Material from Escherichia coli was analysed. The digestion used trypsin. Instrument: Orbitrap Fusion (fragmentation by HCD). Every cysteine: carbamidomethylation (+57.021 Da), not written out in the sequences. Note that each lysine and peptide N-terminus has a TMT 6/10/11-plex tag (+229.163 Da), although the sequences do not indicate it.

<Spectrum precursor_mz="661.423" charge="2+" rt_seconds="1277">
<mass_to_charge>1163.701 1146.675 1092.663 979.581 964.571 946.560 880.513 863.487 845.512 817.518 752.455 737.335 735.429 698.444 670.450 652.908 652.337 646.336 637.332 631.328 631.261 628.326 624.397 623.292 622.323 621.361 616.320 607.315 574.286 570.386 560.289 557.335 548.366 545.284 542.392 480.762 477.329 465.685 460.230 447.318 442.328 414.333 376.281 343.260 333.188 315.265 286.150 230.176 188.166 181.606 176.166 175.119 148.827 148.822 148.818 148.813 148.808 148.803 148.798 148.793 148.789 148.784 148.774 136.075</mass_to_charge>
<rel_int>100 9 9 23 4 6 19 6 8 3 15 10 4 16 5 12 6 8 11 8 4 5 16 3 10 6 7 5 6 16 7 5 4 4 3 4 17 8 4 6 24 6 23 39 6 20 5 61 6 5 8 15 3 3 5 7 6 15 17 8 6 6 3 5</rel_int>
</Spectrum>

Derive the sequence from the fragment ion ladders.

From precursor m/z 661.423 and charge 2+, the neutral mass comes to 1320.831 Da.

The y ladder begins at 19.018 (water plus a proton) and is read from the C-terminus:
y1 376.281: +357.263 = K(+229.16)
y2 477.329: +101.048 = T
y3 624.397: +147.068 = F
y4 752.455: +128.058 = Q
y5 880.513: +128.058 = Q
y6 979.581: +99.068 = V
From the final y ion to the full peptide (MH+): 342.26 = L/I with the terminal +229.16

Take a proton (1.007) as the start and read the b series from the N-terminus:
b1 343.260: +342.253 = L/I with the terminal +229.16
b2 442.328: +99.068 = V
b3 570.386: +128.058 = Q
b4 698.444: +128.058 = Q
b5 845.512: +147.068 = F
b6 946.560: +101.048 = T
Step from the final b ion to the whole peptide (MH+ - H2O): 357.27 = K(+229.16)

The peptide matched here is LVQQFTK; its mass is calculated as 1320.817 Da. The ladders do not distinguish L from I.

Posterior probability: 99%
Explained peaks: {"315.265": "a1", "343.260": "b1", "376.281": "y1", "414.333": "a2", "442.328": "b2", "477.329": "y2", "542.392": "a3", "570.386": "b3", "624.397": "y3", "652.908": "p-17(2+)", "670.450": "a4", "698.444": "b4", "735.429": "y4-17", "752.455": "y4", "817.518": "a5", "845.512": "b5", "863.487": "y5-17", "880.513": "y5", "946.560": "b6", "979.581": "y6"}